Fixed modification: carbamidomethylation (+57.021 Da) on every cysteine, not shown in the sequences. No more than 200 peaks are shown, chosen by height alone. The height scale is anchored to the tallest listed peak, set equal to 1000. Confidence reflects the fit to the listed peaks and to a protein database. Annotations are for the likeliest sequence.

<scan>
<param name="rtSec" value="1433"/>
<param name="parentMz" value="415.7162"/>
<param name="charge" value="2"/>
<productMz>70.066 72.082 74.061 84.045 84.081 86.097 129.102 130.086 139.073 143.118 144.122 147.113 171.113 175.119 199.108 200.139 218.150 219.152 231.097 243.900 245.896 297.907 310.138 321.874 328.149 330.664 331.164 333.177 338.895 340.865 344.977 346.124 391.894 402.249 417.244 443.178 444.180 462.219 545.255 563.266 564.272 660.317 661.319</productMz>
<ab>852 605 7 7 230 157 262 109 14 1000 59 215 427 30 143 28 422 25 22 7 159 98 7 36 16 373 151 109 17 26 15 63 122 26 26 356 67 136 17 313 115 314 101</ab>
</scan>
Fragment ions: y(1)+ +K (147.113) | y(2)+ +A (218.150) | y(3)+ +D (333.177) | y(4)+ +E (462.219) | y(5)+ +T (563.266) | y(6)+ +P (660.317) | y(6)++ (330.664) | b(2)+ +AV (171.113) | y(1)-H2O+ (129.102) | y(1)-NH3+ (130.086) | y(2)-H2O+ (200.139) | y(5)-H2O+ (545.255) | a(2)+ (143.118) | internal-PT (199.108) | internal-TE (231.097) | internal-PTE-H2O (310.138) | internal-PTE (328.149) | internal-TED (346.124) | internal-PTED (443.178) | P immonium (70.066) | V immonium (72.082) | T immonium (74.061) | E-H2O immonium (84.045) | K-NH3 immonium (84.081) | a(2)+ M+1 (144.122) | y(2)+ M+1 (219.152) | y(6)++ M+1 (331.164) | internal-PTED M+1 (444.180) | y(5)+ M+1 (564.272) | y(6)+ M+1 (661.319)
Peptide call: AVPTEDAK [0.99]
Modifications: none
Chemical formula: C35H59N9O14
Monoisotopic mass: 829.4181 Da
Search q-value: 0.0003
Observed mass: 829.418 Da
Stretches of unproven order: A1-V2

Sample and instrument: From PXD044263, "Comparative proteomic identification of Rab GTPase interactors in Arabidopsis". Origin (species): Arabidopsis thaliana. Peptides were generated by digestion with trypsin. The mass spectrometer was Q Exactive.